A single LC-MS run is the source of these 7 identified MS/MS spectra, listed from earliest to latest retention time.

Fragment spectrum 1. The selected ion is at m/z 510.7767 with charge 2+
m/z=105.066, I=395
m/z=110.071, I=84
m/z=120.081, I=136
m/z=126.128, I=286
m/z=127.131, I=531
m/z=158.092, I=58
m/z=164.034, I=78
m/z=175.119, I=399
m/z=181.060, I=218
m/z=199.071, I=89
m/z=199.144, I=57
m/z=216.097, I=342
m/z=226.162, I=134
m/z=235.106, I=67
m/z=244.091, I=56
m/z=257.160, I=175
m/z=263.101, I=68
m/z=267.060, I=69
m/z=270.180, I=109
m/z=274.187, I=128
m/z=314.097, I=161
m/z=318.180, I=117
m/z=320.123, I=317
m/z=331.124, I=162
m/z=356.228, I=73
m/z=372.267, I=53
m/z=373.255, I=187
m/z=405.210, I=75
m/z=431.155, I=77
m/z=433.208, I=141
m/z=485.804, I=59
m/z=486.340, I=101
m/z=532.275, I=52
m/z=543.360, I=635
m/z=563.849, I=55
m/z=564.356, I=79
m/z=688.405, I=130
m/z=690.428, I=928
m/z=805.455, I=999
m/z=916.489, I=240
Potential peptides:
* SQDFGLVVR | 99%
Mass error: -1.1 ppm; Bonds covered: 7 of 8; Source protein: Ribonuclease P protein component (rnpA, A0AA45R1N8); Order taken from the database: S1-Q2
What each peak is:
m/z=105.066, I=395 n/a
m/z=110.071, I=84 n/a
m/z=120.081, I=136 imm F
m/z=126.128, I=286 n/a
m/z=127.131, I=531 n/a
m/z=158.092, I=58 y1-NH3
m/z=164.034, I=78 n/a
m/z=175.119, I=399 y1
m/z=181.060, I=218 n/a
m/z=199.071, I=89 b2-NH3
m/z=199.144, I=57 VV internal
m/z=216.097, I=342 b2
m/z=226.162, I=134 n/a
m/z=235.106, I=67 DF-CO internal
m/z=244.091, I=56 QD internal
m/z=257.160, I=175 y2-NH3
m/z=263.101, I=68 DF internal
m/z=267.060, I=69 n/a
m/z=270.180, I=109 GLV internal
m/z=274.187, I=128 y2
m/z=314.097, I=161 b3-NH3
m/z=318.180, I=117 FGL internal
m/z=320.123, I=317 DFG internal
m/z=331.124, I=162 b3
m/z=356.228, I=73 y3-NH3
m/z=372.267, I=53 n/a
m/z=373.255, I=187 y3
m/z=405.210, I=75 n/a
m/z=431.155, I=77 n/a
m/z=433.208, I=141 DFGL internal
m/z=485.804, I=59 n/a
m/z=486.340, I=101 y4
m/z=532.275, I=52 n/a
m/z=543.360, I=635 y5
m/z=563.849, I=55 n/a
m/z=564.356, I=79 n/a
m/z=688.405, I=130 n/a
m/z=690.428, I=928 y6
m/z=805.455, I=999 y7
m/z=916.489, I=240 y8-NH3

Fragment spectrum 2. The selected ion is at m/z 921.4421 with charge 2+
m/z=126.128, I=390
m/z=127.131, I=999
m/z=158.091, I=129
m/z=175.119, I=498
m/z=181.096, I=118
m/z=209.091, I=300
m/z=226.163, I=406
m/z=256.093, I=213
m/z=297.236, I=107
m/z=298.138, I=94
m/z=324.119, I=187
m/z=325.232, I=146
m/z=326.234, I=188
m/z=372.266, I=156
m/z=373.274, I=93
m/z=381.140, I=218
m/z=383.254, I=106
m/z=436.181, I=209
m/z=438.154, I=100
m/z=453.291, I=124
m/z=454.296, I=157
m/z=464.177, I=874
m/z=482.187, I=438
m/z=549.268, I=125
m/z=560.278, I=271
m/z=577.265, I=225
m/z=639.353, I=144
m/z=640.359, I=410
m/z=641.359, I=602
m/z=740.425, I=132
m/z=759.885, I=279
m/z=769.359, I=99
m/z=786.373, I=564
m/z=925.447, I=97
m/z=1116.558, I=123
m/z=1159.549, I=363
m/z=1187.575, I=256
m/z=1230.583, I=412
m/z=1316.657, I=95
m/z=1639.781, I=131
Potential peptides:
* (-17.03)-QPDGTIASFRPEANAER | 90%
Mass error: -0.4 ppm; Bonds covered: 7 of 16; Source protein: Branched-chain-amino-acid aminotransferase (KCV87_13665, A0AA45LBJ7); Order taken from the database: Q1-P2, I6-R10, P11-E12, A13-E16
What each peak is:
m/z=126.128, I=390 n/a
m/z=127.131, I=999 n/a
m/z=158.091, I=129 y1-NH3
m/z=175.119, I=498 y1
m/z=181.096, I=118 a2
m/z=209.091, I=300 b2
m/z=226.163, I=406 n/a
m/z=256.093, I=213 n/a
m/z=297.236, I=107 n/a
m/z=298.138, I=94 PEA internal
m/z=324.119, I=187 b3
m/z=325.232, I=146 n/a
m/z=326.234, I=188 n/a
m/z=372.266, I=156 n/a
m/z=373.274, I=93 n/a
m/z=381.140, I=218 b4
m/z=383.254, I=106 n/a
m/z=436.181, I=209 n/a
m/z=438.154, I=100 n/a
m/z=453.291, I=124 n/a
m/z=454.296, I=157 n/a
m/z=464.177, I=874 b5-H2O
m/z=482.187, I=438 b5
m/z=549.268, I=125 n/a
m/z=560.278, I=271 y5
m/z=577.265, I=225 b6-H2O
m/z=639.353, I=144 n/a
m/z=640.359, I=410 n/a
m/z=641.359, I=602 n/a
m/z=740.425, I=132 n/a
m/z=759.885, I=279 y14++
m/z=769.359, I=99 n/a
m/z=786.373, I=564 y7
m/z=925.447, I=97 y8-NH3
m/z=1116.558, I=123 n/a
m/z=1159.549, I=363 y10-NH3
m/z=1187.575, I=256 n/a
m/z=1230.583, I=412 y11-NH3
m/z=1316.657, I=95 n/a
m/z=1639.781, I=131 n/a

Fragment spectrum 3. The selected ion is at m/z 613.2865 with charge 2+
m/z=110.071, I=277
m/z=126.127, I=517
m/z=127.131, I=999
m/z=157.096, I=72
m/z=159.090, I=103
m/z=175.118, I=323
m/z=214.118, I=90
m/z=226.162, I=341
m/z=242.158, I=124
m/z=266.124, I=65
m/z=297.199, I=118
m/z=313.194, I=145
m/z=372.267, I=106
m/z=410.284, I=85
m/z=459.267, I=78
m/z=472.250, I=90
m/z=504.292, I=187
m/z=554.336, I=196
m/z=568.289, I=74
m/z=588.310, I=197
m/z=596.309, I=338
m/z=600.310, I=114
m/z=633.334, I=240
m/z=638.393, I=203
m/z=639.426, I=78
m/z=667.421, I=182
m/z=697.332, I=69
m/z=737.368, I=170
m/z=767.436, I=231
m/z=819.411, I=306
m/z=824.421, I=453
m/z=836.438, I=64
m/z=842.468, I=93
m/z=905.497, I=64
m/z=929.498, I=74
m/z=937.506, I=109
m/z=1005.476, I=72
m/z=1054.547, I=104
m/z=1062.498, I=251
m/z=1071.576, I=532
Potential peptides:
* VGGEWEFVM(+15.99)R | 90%
Mass error: -1.1 ppm; Bonds covered: 5 of 9; Source protein: SRPBCC family protein (KCV87_00420, A0AA45R794); Order taken from the database: V1-G2, E4-W5, F7-M9
What each peak is:
m/z=110.071, I=277 n/a
m/z=126.127, I=517 n/a
m/z=127.131, I=999 n/a
m/z=157.096, I=72 b2
m/z=159.090, I=103 imm W
m/z=175.118, I=323 y1
m/z=214.118, I=90 b3
m/z=226.162, I=341 n/a
m/z=242.158, I=124 n/a
m/z=266.124, I=65 n/a
m/z=297.199, I=118 n/a
m/z=313.194, I=145 n/a
m/z=372.267, I=106 n/a
m/z=410.284, I=85 n/a
m/z=459.267, I=78 n/a
m/z=472.250, I=90 n/a
m/z=504.292, I=187 y4-CH4SO
m/z=554.336, I=196 n/a
m/z=568.289, I=74 y4
m/z=588.310, I=197 n/a
m/z=596.309, I=338 n/a
m/z=600.310, I=114 n/a
m/z=633.334, I=240 y5-CH4SO
m/z=638.393, I=203 n/a
m/z=639.426, I=78 n/a
m/z=667.421, I=182 n/a
m/z=697.332, I=69 y5
m/z=737.368, I=170 n/a
m/z=767.436, I=231 n/a
m/z=819.411, I=306 y6-CH4SO
m/z=824.421, I=453 n/a
m/z=836.438, I=64 n/a
m/z=842.468, I=93 n/a
m/z=905.497, I=64 n/a
m/z=929.498, I=74 n/a
m/z=937.506, I=109 n/a
m/z=1005.476, I=72 y8-CH4SO
m/z=1054.547, I=104 n/a
m/z=1062.498, I=251 y9-CH4SO
m/z=1071.576, I=532 n/a

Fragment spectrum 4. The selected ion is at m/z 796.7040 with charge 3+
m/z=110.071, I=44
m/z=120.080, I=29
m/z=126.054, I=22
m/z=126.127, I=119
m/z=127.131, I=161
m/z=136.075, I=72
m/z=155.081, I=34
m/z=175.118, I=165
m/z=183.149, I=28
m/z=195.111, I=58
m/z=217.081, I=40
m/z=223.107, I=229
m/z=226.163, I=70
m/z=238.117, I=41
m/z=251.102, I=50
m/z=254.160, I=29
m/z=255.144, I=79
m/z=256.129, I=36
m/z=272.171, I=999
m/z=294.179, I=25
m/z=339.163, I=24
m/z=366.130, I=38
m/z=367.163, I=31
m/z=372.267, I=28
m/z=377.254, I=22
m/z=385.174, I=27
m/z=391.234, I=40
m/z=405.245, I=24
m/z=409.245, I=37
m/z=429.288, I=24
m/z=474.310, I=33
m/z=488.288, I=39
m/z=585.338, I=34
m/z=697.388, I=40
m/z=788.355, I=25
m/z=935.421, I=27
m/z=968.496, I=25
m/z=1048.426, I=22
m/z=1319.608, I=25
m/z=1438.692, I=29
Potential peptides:
* SYDTPPPPITPGTEFSQDADPR | 90%
Mass error: -0.7 ppm; Bonds covered: 6 of 21; Source protein: 2,3-bisphosphoglycerate-dependent phosphoglycerate mutase (gpmA, A0AA45R278); Order taken from the database: S1-Y2, T4-E14, S16-D20
What each peak is:
m/z=110.071, I=44 n/a
m/z=120.080, I=29 imm F
m/z=126.054, I=22 n/a
m/z=126.127, I=119 n/a
m/z=127.131, I=161 n/a
m/z=136.075, I=72 imm Y
m/z=155.081, I=34 PG internal
m/z=175.118, I=165 y1
m/z=183.149, I=28 n/a
m/z=195.111, I=58 PP internal
m/z=217.081, I=40 DT internal
m/z=223.107, I=229 a2
m/z=226.163, I=70 n/a
m/z=238.117, I=41 TPG-H2O internal
m/z=251.102, I=50 b2
m/z=254.160, I=29 y2-H2O
m/z=255.144, I=79 y2-NH3
m/z=256.129, I=36 TPG internal
m/z=272.171, I=999 y2
m/z=294.179, I=25 n/a
m/z=339.163, I=24 n/a
m/z=366.130, I=38 b3
m/z=367.163, I=31 n/a
m/z=372.267, I=28 n/a
m/z=377.254, I=22 n/a
m/z=385.174, I=27 PGTE internal
m/z=391.234, I=40 n/a
m/z=405.245, I=24 n/a
m/z=409.245, I=37 PPIT internal
m/z=429.288, I=24 n/a
m/z=474.310, I=33 n/a
m/z=488.288, I=39 n/a
m/z=585.338, I=34 n/a
m/z=697.388, I=40 n/a
m/z=788.355, I=25 y7
m/z=935.421, I=27 y8
m/z=968.496, I=25 n/a
m/z=1048.426, I=22 n/a
m/z=1319.608, I=25 n/a
m/z=1438.692, I=29 n/a

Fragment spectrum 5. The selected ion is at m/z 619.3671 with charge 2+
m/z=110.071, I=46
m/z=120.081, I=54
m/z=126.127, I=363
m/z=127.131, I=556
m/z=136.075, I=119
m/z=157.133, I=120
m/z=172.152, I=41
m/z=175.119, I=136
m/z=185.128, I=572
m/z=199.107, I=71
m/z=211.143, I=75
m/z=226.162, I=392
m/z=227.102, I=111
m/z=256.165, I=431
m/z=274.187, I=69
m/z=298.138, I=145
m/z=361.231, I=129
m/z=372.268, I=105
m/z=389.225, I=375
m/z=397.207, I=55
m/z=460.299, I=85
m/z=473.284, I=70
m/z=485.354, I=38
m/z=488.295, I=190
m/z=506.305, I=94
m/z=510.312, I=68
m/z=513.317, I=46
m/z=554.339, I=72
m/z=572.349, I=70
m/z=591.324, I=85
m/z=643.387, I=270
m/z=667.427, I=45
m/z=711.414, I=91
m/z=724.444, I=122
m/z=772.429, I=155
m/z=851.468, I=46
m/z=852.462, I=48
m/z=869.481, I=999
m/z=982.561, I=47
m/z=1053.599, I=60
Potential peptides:
* LAALPEAVANLR | 99%
Mass error: +0.5 ppm; Bonds covered: 8 of 11; Source protein: DUF885 domain-containing protein (KCV87_13425, A0AA45LBG7); Order taken from the database: L1-A2, A9-L11
What each peak is:
m/z=110.071, I=46 n/a
m/z=120.081, I=54 n/a
m/z=126.127, I=363 n/a
m/z=127.131, I=556 n/a
m/z=136.075, I=119 n/a
m/z=157.133, I=120 a2
m/z=172.152, I=41 n/a
m/z=175.119, I=136 y1
m/z=185.128, I=572 b2
m/z=199.107, I=71 PE-CO internal
m/z=211.143, I=75 LP internal
m/z=226.162, I=392 n/a
m/z=227.102, I=111 PE internal
m/z=256.165, I=431 b3
m/z=274.187, I=69 n/a
m/z=298.138, I=145 PEA internal
m/z=361.231, I=129 n/a
m/z=372.268, I=105 n/a
m/z=389.225, I=375 n/a
m/z=397.207, I=55 PEAV internal
m/z=460.299, I=85 n/a
m/z=473.284, I=70 y4
m/z=485.354, I=38 n/a
m/z=488.295, I=190 n/a
m/z=506.305, I=94 n/a
m/z=510.312, I=68 n/a
m/z=513.317, I=46 n/a
m/z=554.339, I=72 n/a
m/z=572.349, I=70 y5
m/z=591.324, I=85 n/a
m/z=643.387, I=270 y6
m/z=667.427, I=45 n/a
m/z=711.414, I=91 n/a
m/z=724.444, I=122 n/a
m/z=772.429, I=155 y7
m/z=851.468, I=46 y8-H2O
m/z=852.462, I=48 y8-NH3
m/z=869.481, I=999 y8
m/z=982.561, I=47 y9
m/z=1053.599, I=60 y10

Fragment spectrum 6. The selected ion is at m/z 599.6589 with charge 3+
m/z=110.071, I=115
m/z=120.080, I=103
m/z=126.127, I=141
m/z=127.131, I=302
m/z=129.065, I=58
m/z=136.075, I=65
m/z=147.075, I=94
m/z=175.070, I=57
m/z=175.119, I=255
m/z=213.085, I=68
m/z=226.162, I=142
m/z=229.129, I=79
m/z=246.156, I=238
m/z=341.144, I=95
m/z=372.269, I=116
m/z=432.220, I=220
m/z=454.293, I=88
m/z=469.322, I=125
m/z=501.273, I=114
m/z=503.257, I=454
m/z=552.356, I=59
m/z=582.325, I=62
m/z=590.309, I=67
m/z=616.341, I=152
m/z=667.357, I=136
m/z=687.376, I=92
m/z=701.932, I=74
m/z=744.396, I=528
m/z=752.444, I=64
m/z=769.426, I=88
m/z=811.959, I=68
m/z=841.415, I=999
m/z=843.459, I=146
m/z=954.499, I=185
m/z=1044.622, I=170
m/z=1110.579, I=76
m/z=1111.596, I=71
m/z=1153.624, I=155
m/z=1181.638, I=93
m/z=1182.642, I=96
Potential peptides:
* SSGIRPQDIVGAIAGEAR | 99%
Mass error: +0.5 ppm; Bonds covered: 11 of 17; Source protein: RNA helicase (KCV87_08665, A0AA45LA50); Order taken from the database: G3-R5, P6-D8, G15-E16
What each peak is:
m/z=110.071, I=115 n/a
m/z=120.080, I=103 n/a
m/z=126.127, I=141 n/a
m/z=127.131, I=302 n/a
m/z=129.065, I=58 GA internal
m/z=136.075, I=65 n/a
m/z=147.075, I=94 a2
m/z=175.070, I=57 b2
m/z=175.119, I=255 y1
m/z=213.085, I=68 n/a
m/z=226.162, I=142 n/a
m/z=229.129, I=79 y2-NH3
m/z=246.156, I=238 y2
m/z=341.144, I=95 PQD internal
m/z=372.269, I=116 n/a
m/z=432.220, I=220 y4
m/z=454.293, I=88 n/a
m/z=469.322, I=125 n/a
m/z=501.273, I=114 b5
m/z=503.257, I=454 y5
m/z=552.356, I=59 n/a
m/z=582.325, I=62 n/a
m/z=590.309, I=67 n/a
m/z=616.341, I=152 y6
m/z=667.357, I=136 n/a
m/z=687.376, I=92 y7
m/z=701.932, I=74 n/a
m/z=744.396, I=528 y8
m/z=752.444, I=64 n/a
m/z=769.426, I=88 n/a
m/z=811.959, I=68 y16++
m/z=841.415, I=999 b8
m/z=843.459, I=146 y9
m/z=954.499, I=185 b9
m/z=1044.622, I=170 n/a
m/z=1110.579, I=76 b11
m/z=1111.596, I=71 n/a
m/z=1153.624, I=155 a12
m/z=1181.638, I=93 b12
m/z=1182.642, I=96 b12 isotope

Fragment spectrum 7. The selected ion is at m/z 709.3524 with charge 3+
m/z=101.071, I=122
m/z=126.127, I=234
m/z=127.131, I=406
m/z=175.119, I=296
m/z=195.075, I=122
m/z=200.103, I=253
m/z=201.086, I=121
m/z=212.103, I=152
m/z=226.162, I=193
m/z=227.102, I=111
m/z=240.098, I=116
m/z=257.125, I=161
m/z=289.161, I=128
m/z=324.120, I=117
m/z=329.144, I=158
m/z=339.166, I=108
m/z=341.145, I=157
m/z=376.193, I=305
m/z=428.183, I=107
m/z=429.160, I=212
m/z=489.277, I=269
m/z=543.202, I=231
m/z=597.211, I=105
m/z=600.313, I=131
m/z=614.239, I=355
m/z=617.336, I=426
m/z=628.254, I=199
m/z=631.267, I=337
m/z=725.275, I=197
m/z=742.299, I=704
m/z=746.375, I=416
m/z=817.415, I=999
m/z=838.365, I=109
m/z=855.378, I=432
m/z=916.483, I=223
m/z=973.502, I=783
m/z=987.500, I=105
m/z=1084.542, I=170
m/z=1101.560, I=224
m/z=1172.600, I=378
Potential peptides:
* NPESDAQLVAQGVAEQLSNR | 99%
Mass error: -2.2 ppm; Bonds covered: 17 of 19; Source protein: Small ribosomal subunit protein uS3 (rpsC, A0AA45L2V8); Order taken from the database: N1-P2, S4-D5
What each peak is:
m/z=101.071, I=122 imm Q
m/z=126.127, I=234 n/a
m/z=127.131, I=406 n/a
m/z=175.119, I=296 y1
m/z=195.075, I=122 b2-NH3
m/z=200.103, I=253 AQ internal
m/z=201.086, I=121 AE internal
m/z=212.103, I=152 b2
m/z=226.162, I=193 n/a
m/z=227.102, I=111 PE internal
m/z=240.098, I=116 n/a
m/z=257.125, I=161 AQG internal
m/z=289.161, I=128 y2
m/z=324.120, I=117 b3-NH3
m/z=329.144, I=158 AEQ internal
m/z=339.166, I=108 n/a
m/z=341.145, I=157 b3
m/z=376.193, I=305 y3
m/z=428.183, I=107 n/a
m/z=429.160, I=212 PESD internal
m/z=489.277, I=269 y4
m/z=543.202, I=231 b5
m/z=597.211, I=105 b6-NH3
m/z=600.313, I=131 y5-NH3
m/z=614.239, I=355 b6
m/z=617.336, I=426 y5
m/z=628.254, I=199 PESDAQ internal
m/z=631.267, I=337 n/a
m/z=725.275, I=197 b7-NH3
m/z=742.299, I=704 b7
m/z=746.375, I=416 y6
m/z=817.415, I=999 y7
m/z=838.365, I=109 n/a
m/z=855.378, I=432 b8
m/z=916.483, I=223 y8
m/z=973.502, I=783 y9
m/z=987.500, I=105 n/a
m/z=1084.542, I=170 y10-NH3
m/z=1101.560, I=224 y10
m/z=1172.600, I=378 y11

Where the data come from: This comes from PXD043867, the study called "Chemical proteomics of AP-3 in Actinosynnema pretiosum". This one is from Actinosynnema pretiosum. The study asks which proteins of the ansamitocin P-3 (AP-3) producer Actinosynnema pretiosum bind its own product. Cell lysates were photo-crosslinked with an AP-3-derived diazirine-alkyne probe (QG-YNE) or a control probe lacking AP-3 (dead-YNE), enriched on streptavidin, and compared by TMT 2-plex in three assays with different UV exposure times. The sample: strain: ATCC 31280; material: mycelium cell lysate; genotype: wild type; extract: photoaffinity probe pull-down, streptavidin enrichment; tmt mix: dead-YNE control probe (126) and QG-YNE AP-3 probe (127). Peptides were produced with trypsin as the protease. Instrument used: Orbitrap Fusion Lumos. Fragmentation used: HCD.